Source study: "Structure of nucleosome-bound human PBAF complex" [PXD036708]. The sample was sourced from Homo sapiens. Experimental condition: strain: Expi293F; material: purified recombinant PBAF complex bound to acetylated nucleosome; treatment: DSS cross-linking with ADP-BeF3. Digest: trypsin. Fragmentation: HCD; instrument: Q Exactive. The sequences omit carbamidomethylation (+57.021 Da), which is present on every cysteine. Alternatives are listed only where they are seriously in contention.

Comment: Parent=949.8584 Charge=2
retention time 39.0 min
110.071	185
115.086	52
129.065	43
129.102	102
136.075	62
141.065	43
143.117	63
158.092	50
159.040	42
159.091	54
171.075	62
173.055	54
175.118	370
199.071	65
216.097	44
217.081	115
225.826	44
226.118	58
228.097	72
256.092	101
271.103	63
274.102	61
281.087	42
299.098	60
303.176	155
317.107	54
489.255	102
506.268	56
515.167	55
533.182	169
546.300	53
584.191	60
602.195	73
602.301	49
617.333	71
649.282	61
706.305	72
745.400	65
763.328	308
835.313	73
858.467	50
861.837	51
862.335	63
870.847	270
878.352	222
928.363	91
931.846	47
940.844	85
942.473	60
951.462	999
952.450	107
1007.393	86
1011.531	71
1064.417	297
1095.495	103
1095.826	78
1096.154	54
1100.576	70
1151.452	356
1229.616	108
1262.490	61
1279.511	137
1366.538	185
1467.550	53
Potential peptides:
* (carb)-DGTDTSQSGEDGGCWQR	moderate, 80%
Explained peaks: y1 (175.118) | y10 (1151.452) | y6 (763.328) | y9 (1064.417) | y16++ (870.847) | y7 (878.352) | y12 (1366.538) | b5 (533.182) | y2 (303.176) | y11 (1279.511) | internal-TD (217.081) | y3 (489.255) | internal-GTD-H2O (256.092) | y8 (1007.393) | prec-H2O++ (940.844) | b8 (835.313) | b6-H2O (602.195) | y5 (706.305) | internal-TD-H2O (199.071) | y16-NH3++ (862.335) | internal-GTD (274.102) | y4 (649.282) | y11-NH3 (1262.490) | b3-H2O (299.098) | b5-H2O (515.167) | internal-DG (173.055) | b3 (317.107) | imm. W (159.091) | y16-H2O++ (861.837) | y1-NH3 (158.092) | internal-SQ (216.097) | b1 (159.040)